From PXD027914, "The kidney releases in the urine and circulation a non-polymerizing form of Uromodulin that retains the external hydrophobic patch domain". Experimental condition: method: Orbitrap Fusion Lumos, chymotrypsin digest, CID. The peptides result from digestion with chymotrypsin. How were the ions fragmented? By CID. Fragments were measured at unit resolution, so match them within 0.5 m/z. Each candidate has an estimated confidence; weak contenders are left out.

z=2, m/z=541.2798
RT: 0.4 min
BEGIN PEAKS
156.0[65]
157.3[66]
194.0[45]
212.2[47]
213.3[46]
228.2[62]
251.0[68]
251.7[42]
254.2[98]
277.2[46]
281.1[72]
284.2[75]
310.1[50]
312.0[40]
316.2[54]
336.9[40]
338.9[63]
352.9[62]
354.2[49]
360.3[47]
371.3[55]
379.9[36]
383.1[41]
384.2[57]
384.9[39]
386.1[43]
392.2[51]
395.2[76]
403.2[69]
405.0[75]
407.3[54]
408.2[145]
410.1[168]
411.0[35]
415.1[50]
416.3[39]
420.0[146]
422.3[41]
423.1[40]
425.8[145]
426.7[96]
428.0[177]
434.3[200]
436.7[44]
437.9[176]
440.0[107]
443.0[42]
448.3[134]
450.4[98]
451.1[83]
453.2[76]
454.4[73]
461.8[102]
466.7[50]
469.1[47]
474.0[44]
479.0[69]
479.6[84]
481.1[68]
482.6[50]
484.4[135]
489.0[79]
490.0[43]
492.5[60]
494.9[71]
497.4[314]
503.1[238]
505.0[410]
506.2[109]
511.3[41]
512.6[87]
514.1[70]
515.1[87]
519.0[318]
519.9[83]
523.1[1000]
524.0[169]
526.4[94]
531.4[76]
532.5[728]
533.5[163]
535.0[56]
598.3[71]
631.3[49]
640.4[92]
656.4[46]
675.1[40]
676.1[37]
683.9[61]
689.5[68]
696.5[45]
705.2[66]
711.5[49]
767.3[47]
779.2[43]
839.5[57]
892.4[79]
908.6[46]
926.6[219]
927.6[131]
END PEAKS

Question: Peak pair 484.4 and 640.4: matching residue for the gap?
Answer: The two peaks differ by 156.0; this matches arginine (R), residue mass 156.1.

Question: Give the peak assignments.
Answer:
156.0  y1 +H
284.2  y2 +Q
598.3  y5 +RAS
839.5  y7 +QI
484.4  b5
640.4  b6 +R
926.6  b9 +ASQ
532.5  prec-H2O^2+
927.6  b9 M+1

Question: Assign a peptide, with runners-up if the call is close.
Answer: ANGQIRASQH, 99%

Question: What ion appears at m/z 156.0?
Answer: For m/z 156.0, the assignment is y1: the last residue (H), charge 1+.